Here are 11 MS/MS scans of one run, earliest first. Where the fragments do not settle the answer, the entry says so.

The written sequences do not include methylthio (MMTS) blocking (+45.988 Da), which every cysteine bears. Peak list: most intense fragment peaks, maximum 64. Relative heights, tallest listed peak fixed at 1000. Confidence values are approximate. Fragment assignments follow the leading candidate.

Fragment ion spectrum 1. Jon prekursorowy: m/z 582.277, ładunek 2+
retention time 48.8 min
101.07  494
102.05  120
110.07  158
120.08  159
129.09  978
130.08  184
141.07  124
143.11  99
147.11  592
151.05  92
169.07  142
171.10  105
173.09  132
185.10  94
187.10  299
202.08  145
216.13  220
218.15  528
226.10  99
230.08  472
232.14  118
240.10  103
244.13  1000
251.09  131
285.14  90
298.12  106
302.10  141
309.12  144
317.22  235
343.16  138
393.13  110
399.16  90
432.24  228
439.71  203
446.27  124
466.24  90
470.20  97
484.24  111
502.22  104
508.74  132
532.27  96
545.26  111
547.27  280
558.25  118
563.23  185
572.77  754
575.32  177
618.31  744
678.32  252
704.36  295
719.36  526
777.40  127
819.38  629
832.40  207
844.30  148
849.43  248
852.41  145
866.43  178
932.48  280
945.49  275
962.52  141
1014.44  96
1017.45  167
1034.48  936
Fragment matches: 232.14 is y2, 446.27 is y4, 575.32 is y5, 704.36 is y6, 819.38 is y7, 932.48 is y8, 343.16 is b3, 202.08 is a2, 572.77 is p-NH3^2
Putative IDs:
* NDLDEETIGR selected as M+2, very likely
Modifications: none

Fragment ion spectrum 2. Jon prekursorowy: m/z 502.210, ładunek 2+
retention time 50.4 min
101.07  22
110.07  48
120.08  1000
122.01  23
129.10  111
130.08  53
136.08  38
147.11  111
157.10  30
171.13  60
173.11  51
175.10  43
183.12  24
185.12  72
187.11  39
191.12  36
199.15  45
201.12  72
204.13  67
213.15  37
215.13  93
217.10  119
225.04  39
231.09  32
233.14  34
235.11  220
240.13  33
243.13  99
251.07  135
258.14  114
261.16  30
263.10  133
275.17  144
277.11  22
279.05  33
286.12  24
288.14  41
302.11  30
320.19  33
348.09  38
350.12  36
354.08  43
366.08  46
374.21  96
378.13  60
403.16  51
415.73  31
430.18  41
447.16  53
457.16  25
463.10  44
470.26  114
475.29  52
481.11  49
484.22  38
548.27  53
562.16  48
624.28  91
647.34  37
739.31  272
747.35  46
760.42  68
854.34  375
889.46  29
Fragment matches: 147.11 is y1, 275.17 is y2, 475.29 is y4, 624.28 is y5, 739.31 is y6, 854.34 is y7, 263.10 is b2, 378.13 is b3, 258.14 is y2-NH3, 235.11 is a2, 366.08 is int(DCT), 481.11 is int(DDCT), 120.08 is F immonium
Putative IDs:
* FDDCTVQK selected as M+2, near certain
Modifications: only the fixed ones

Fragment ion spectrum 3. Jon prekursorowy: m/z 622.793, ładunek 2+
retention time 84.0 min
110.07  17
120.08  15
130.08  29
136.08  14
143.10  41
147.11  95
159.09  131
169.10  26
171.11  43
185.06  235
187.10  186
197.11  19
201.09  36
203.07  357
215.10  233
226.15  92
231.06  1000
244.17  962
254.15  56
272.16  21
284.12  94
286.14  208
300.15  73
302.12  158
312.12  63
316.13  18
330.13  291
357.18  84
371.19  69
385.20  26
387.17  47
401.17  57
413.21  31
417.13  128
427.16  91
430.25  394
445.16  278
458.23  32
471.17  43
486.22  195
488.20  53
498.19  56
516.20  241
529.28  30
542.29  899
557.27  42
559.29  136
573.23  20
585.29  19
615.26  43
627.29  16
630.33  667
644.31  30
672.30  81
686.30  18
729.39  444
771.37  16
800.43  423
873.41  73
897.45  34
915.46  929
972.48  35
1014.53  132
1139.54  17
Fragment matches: 147.11 is y1, 244.17 is y2, 430.25 is y3, 559.29 is y4, 630.33 is y5, 729.39 is y6, 800.43 is y7, 915.46 is y8, 458.23 is y8^2, 1014.53 is y9, 231.06 is b2, 330.13 is b3, 445.16 is b4, 516.20 is b5, 615.26 is b6, 686.30 is b7, 226.15 is y2-H2O, 897.45 is y8-H2O, 312.12 is b3-H2O, 498.19 is b5-H2O, 203.07 is a2, 171.11 is int(AV), 215.10 is int(DV), 286.14 is int(VDA), 300.15 is int(VAE), 316.13 is int(EW), 371.19 is int(AVAE), 387.17 is int(AEW), 401.17 is int(DVDA)
Putative IDs:
* DDVDAVAEWPK, near certain
Modifications: none
Cleavage: one end was not made by the enzyme

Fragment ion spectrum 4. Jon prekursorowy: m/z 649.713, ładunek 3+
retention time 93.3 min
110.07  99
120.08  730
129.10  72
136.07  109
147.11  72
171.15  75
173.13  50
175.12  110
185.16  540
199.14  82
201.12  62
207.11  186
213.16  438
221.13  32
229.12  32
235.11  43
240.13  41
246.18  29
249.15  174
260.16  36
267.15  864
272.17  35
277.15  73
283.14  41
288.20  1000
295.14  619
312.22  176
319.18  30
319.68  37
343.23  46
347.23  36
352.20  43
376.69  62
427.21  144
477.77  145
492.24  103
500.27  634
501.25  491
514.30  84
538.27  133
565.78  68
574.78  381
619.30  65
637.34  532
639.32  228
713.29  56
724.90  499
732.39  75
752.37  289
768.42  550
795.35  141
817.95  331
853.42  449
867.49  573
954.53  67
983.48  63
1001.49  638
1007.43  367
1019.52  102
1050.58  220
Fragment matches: 147.11 is y1, 246.18 is y2, 347.23 is y3, 1050.58 is y9, 724.90 is y13^2, 768.42 is y14^2, 817.95 is y15^2, 867.49 is y16^2, 213.16 is b2, 129.10 is y1-H2O, 185.16 is a2, 136.07 is Y immonium
Putative IDs:
* VIVVSPSLTPYKDTVTVK selected as M+1, very likely
Modifications: none

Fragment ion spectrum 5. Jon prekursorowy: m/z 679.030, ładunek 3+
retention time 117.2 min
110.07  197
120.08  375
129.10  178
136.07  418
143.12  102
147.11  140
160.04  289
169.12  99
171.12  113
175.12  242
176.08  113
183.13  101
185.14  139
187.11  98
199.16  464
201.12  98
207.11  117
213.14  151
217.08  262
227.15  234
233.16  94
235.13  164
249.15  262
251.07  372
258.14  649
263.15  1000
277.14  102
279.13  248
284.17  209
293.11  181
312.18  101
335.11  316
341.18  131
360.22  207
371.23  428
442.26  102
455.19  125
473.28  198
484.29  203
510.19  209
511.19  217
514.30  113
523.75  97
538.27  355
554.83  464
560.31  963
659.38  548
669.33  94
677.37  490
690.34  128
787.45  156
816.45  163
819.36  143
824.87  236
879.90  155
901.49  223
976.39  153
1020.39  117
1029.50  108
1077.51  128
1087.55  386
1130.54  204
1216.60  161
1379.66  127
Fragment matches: 175.12 is y1, 473.28 is y4, 560.31 is y5, 659.38 is y6, 787.45 is y7, 901.49 is y8, 1087.55 is y10, 1216.60 is y11, 1379.66 is y12, 690.34 is y12^2, 258.14 is b3, 371.23 is b4, 136.07 is Y immonium
Putative IDs:
* SAVLIAVYEGENQVSAQVR selected as M+2, near certain
Modifications: none

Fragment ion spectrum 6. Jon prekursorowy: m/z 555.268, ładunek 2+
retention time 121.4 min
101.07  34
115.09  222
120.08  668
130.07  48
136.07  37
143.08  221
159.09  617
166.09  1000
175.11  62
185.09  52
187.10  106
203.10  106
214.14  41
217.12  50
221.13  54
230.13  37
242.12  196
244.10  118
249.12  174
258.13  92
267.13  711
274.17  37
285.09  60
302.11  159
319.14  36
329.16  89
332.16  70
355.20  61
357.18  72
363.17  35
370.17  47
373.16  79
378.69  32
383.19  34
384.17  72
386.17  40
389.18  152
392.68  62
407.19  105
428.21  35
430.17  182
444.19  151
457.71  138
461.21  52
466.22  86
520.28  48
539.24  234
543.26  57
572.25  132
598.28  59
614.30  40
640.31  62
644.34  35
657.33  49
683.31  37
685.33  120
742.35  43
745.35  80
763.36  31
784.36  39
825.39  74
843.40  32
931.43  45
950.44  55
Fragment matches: 166.09 is y1, 267.13 is y2, 143.08 is b2, 329.16 is b3, 444.19 is b4, 572.25 is b5, 685.33 is b6, 742.35 is b7, 843.40 is b8, 249.12 is y2-H2O, 407.19 is y4-H2O, 520.28 is y5-H2O, 763.36 is y7-H2O, 825.39 is b8-H2O, 115.09 is a2, 657.33 is a6, 175.11 is int(TT-CO), 185.09 is int(TT-H2O), 203.10 is int(TT), 230.13 is int(AW-CO), 258.13 is int(AW), 302.11 is int(WD), 357.18 is int(DQL), 430.17 is int(WDQ), 543.26 is int(WDQL), 101.07 is Q immonium, 120.08 is F immonium, 159.09 is W immonium
Putative IDs:
* AAWDQLGTTF, near certain
Modifications: none
Cleavage: one end was not made by the enzyme

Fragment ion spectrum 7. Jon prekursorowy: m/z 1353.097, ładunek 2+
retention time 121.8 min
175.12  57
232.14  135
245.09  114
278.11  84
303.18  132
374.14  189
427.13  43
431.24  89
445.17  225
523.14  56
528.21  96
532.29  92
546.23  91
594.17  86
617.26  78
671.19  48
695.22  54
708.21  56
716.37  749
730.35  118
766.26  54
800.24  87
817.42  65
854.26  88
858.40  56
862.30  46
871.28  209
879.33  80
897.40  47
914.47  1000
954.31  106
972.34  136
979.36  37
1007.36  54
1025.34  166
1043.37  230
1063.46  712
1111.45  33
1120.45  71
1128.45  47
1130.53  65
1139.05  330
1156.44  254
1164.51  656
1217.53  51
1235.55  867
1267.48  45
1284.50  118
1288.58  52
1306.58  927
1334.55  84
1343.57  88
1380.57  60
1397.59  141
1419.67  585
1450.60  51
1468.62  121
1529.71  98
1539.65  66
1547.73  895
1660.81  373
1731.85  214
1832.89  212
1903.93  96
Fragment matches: 175.12 is y1, 232.14 is y2, 303.18 is y3, 431.24 is y4, 532.29 is y5, 716.37 is y7, 817.42 is y8, 914.47 is y9, 1063.46 is y10, 1164.51 is y11, 1235.55 is y12, 1306.58 is y13, 1419.67 is y14, 1547.73 is y15, 1660.81 is y16, 1731.85 is y17, 1832.89 is y18, 1903.93 is y19, 278.11 is b2, 671.19 is b5, 800.24 is b6, 871.28 is b7, 1043.37 is b9, 1156.44 is b10, 1284.50 is b11, 1397.59 is b12, 1468.62 is b13, 1539.65 is b14, 1217.53 is y12-H2O, 1288.58 is y13-H2O, 1529.71 is y15-H2O, 1130.53 is y22-NH3^2, 854.26 is b7-NH3, 954.31 is b8-H2O, 979.36 is b9-CH4SO, 1025.34 is b9-H2O, 1267.48 is b11-NH3, 1380.57 is b12-NH3, 1128.45 is a10, 1343.57 is p-NH3^2, 245.09 is int(PM(+15.99)), 374.14 is int(PM(+15.99)E), 445.17 is int(PM(+15.99)EA), 523.14 is int(CPM(+15.99)E), 546.23 is int(PM(+15.99)EAT), 617.26 is int(PM(+15.99)EATA)
Putative IDs:
* YNCPM(+15.99)EATAIQLAATCPTPSTQAGR selected as M+2, likely
* YNCP(+15.99)MEATAIQLAATCPTPSTQAGR selected as M+2, long shot

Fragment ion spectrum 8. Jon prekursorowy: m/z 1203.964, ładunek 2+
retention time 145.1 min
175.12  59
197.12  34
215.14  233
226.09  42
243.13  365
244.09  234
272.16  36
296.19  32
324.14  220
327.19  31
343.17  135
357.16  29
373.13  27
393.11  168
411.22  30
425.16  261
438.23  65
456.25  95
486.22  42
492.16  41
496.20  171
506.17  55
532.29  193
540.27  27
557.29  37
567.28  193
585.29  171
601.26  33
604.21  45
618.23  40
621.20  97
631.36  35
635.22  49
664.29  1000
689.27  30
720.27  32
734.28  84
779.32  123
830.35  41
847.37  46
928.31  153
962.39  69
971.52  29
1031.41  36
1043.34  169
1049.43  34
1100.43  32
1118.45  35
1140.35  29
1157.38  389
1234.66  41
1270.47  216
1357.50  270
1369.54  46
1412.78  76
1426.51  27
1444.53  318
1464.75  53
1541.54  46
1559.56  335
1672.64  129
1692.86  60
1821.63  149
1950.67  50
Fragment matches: 175.12 is y1, 425.16 is y3, 496.20 is y4, 664.29 is y6, 779.32 is y7, 928.31 is y8, 1043.34 is y9, 1157.38 is y10, 1270.47 is y11, 1357.50 is y12, 1444.53 is y13, 1559.56 is y14, 1672.64 is y15, 1821.63 is y16, 1950.67 is y17, 456.25 is b4, 585.29 is b5, 734.28 is b6, 847.37 is b7, 962.39 is b8, 1049.43 is b9, 1140.35 is y10-NH3, 1426.51 is y13-H2O, 1541.54 is y14-H2O, 438.23 is b4-H2O, 567.28 is b5-H2O, 1031.41 is b9-H2O, 1118.45 is b10-H2O, 215.14 is a2, 557.29 is a5, 244.09 is int(NE), 492.16 is int(VNEC), 506.17 is int(NECL)
Putative IDs:
* ELVNECLDSSLNDCDPAATCR selected as M+1, near certain
Modifications: only the fixed ones

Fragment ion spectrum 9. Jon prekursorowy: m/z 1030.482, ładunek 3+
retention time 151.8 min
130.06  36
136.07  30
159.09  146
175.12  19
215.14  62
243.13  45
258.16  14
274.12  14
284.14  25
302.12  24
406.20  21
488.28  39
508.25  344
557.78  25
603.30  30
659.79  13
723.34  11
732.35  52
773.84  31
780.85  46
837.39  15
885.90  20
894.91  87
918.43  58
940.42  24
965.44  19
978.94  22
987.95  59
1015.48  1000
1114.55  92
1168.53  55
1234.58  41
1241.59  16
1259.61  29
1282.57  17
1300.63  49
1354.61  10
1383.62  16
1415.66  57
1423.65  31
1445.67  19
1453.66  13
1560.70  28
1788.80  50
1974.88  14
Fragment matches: 175.12 is y1, 488.28 is y4, 603.30 is y5, 732.35 is y6, 918.43 is y7, 1015.48 is y8, 508.25 is y8^2, 1114.55 is y9, 557.78 is y9^2, 1300.63 is y10, 1415.66 is y11, 1234.58 is y21^2, 1423.65 is y24^2, 243.13 is b2, 406.20 is b3, 1259.61 is b11, 1445.67 is b13, 723.34 is b13^2, 1560.70 is b14, 780.85 is b14^2, 837.39 is b15^2, 1788.80 is b16, 894.91 is b16^2, 1974.88 is b17, 987.95 is b17^2, 1241.59 is b11-H2O, 885.90 is b16-H2O^2, 978.94 is b17-H2O^2, 215.14 is a2, 284.14 is int(PW), 136.07 is Y immonium, 159.09 is W immonium
Putative IDs:
* EIYTNPLSHGFGEDIDWVPWEDAIER selected as M+1, near certain
Modifications: none

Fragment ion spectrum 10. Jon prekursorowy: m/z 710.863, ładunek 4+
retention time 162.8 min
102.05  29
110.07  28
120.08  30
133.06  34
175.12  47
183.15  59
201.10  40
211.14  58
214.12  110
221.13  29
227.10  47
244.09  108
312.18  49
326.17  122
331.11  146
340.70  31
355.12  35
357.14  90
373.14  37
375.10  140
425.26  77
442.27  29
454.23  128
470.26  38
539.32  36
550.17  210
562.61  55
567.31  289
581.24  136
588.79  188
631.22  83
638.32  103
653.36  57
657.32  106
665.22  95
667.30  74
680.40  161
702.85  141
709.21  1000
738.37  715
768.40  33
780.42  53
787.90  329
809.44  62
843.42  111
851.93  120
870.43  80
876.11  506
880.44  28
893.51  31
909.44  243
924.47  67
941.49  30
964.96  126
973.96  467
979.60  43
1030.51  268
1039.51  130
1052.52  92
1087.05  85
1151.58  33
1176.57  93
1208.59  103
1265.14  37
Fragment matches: 175.12 is y1, 312.18 is y2, 425.26 is y3, 768.40 is y6, 1039.51 is y9, 1176.57 is y10, 588.79 is y10^2, 638.32 is y11^2, 702.85 is y12^2, 738.37 is y13^2, 787.90 is y14^2, 851.93 is y15^2, 909.44 is y16^2, 973.96 is y17^2, 1030.51 is y18^2, 1087.05 is y19^2, 1208.59 is y21^2, 876.11 is y23^3, 214.12 is b3, 780.42 is b8, 893.51 is b9, 843.42 is y15-NH3^2, 964.96 is y17-H2O^2, 183.15 is int(PL-CO), 211.14 is int(PL), 244.09 is int(DQ), 326.17 is int(PLD), 355.12 is int(EDQ-H2O), 373.14 is int(EDQ), 454.23 is int(PLDQ), 470.26 is int(LDQL), 567.31 is int(PLDQL), 680.40 is int(PLDQLI), 102.05 is E immonium, 110.07 is H immonium
Putative IDs:
* GGVPLDQLIEDQVAEVHGDVDEVLHR selected as M+1, near certain
Modifications: none

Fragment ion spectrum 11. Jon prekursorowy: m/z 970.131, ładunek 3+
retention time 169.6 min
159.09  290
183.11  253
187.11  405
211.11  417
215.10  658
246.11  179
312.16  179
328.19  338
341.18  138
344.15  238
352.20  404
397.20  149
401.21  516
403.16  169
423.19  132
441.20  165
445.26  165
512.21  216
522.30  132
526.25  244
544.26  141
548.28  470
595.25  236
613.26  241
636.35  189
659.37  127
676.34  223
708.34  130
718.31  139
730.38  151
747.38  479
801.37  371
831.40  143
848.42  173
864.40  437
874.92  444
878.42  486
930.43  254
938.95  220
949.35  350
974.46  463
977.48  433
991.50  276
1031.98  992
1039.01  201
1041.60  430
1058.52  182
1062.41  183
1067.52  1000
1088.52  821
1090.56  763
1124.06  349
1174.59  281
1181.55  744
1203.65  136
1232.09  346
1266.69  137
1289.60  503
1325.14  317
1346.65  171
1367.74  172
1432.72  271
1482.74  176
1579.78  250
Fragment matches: 874.92 is y16^2, 938.95 is y17^2, 974.46 is y18^2, 1031.98 is y19^2, 1088.52 is y20^2, 1181.55 is y21^2, 1289.60 is y23^2, 215.10 is b2, 328.19 is b3, 544.26 is b5, 930.43 is y17-NH3^2, 397.20 is b4-H2O, 526.25 is b5-H2O, 187.11 is a2, 159.09 is W immonium
Putative IDs:
* DVLSEWLDAQFGGEVNDHSVFDNLAK selected as M+3, very likely
Modifications: none

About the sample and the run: The origin of the sample is Heligmosomoides polygyrus bakeri. The study compares the excretory-secretory proteins of Heligmosomoides polygyrus bakeri fourth-stage larvae, males and females, that developed in mice with dextran sulphate sodium-induced colitis or in untreated control mice. Larvae were collected six days after infection, cultured by sex, and their secreted proteins identified by LC-MS/MS. Conditions of this sample: material: excretory-secretory products; time: L4 stage (6 days post infection). The digest was prepared with trypsin. Instrument of acquisition: LTQ Orbitrap Elite.